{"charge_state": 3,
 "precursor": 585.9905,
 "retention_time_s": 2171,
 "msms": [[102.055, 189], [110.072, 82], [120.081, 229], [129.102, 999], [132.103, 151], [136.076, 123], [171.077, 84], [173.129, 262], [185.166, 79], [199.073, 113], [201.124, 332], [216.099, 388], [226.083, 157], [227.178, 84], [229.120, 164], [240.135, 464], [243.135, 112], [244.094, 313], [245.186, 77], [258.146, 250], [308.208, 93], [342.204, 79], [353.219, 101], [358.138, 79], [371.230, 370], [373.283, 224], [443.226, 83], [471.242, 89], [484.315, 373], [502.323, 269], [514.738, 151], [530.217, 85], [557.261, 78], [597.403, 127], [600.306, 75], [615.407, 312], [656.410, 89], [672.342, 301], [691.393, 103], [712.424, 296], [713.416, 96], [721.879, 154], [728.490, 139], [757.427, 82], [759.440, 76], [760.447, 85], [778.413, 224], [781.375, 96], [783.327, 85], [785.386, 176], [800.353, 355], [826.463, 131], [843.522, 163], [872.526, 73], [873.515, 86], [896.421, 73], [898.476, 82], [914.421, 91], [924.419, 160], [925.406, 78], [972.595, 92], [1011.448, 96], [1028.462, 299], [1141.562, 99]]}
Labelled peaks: immonium E = 102.06, y1 = 132.10, a2 = 216.10, b2-H2O = 226.08, y2-H2O = 227.18, b2 = 244.09, y2 = 245.19, y5++ = 308.21, internal IDI = 342.20, internal IEK-H2O = 353.22, b3 = 358.14, internal IEK = 371.23, y3 = 373.28, internal ENAK = 443.23, y4-H2O = 484.32, y4 = 502.32, b9++ = 514.74, b5 = 557.26, y5-H2O = 597.40, y5 = 615.41, y12-NH3++ = 691.39, y6 = 728.49, b7-NH3 = 783.33, b7 = 800.35, y7 = 843.52, b8-NH3 = 896.42, b9-NH3 = 1011.45, b9 = 1028.46, b10 = 1141.56
Putative IDs:
#1 NENAKENIDIIEKII - 99%
Modifications: none | Formula: C76H130N20O27 | Monoisotopic mass: 1754.9414 Da | Share of listed intensity explained: 46% | Source protein: Uncharacterized protein (MMP0276, Q6M0J4) | Protein positions: 330-344 | Protein's organism: Methanococcus maripaludis | Neutral mass: 1754.950 Da

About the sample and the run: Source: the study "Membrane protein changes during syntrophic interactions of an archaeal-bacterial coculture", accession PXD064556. Organisms in this study: Nitratidesulfovibrio vulgaris str. Hildenborough and Methanococcus maripaludis S2. Sample details: treatment: monoculture; material: whole cells; medium: CCMA medium, anaerobic, 37 °C; time: stationary phase. Peptides were produced with trypsin as the protease. These are HCD spectra acquired on Orbitrap Exploris 480.